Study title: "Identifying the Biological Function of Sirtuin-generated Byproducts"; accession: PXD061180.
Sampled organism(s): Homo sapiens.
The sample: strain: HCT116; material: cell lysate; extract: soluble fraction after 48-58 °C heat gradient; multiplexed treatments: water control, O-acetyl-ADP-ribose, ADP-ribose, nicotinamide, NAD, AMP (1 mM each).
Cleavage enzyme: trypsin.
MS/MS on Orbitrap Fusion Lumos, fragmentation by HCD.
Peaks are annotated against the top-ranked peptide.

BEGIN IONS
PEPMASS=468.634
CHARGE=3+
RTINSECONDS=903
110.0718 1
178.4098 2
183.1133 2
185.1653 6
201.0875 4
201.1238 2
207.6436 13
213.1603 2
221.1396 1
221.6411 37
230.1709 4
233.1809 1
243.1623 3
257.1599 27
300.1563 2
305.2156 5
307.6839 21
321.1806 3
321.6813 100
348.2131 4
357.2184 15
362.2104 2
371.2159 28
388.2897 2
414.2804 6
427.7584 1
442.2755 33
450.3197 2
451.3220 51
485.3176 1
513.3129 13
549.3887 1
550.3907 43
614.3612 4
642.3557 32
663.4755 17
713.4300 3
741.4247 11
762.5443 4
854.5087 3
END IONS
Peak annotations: imm. H = 110.0718 | VL-CO internal = 185.1653 | AE internal = 201.0875 | VL internal = 213.1603 | b1++ = 221.6411 | b2++ = 257.1599 | AEV internal = 300.1563 | tag ion = 305.2156 | b3++ = 321.6813 | b4-H2O++ = 362.2104 | b4++ = 371.2159 | a1 = 414.2804 | b5++ = 427.7584 | b1 = 442.2755 | y1 = 451.3220 | a2 = 485.3176 | b2 = 513.3129 | y2 = 550.3907 | a3 = 614.3612 | b3 = 642.3557 | y3 = 663.4755 | a4 = 713.4300 | b4 = 741.4247 | y4 = 762.5443 | b5 = 854.5087
Leading candidate: [+304.2071]-HAEVLVK[+304.2071], almost certain
Share of listed intensity explained: 85%
Bond coverage: 6 of 6
Source protein: Histone-arginine methyltransferase CARM1 (CARM1, Q86X55)
Residues: 221-227
Protein's organism: Homo sapiens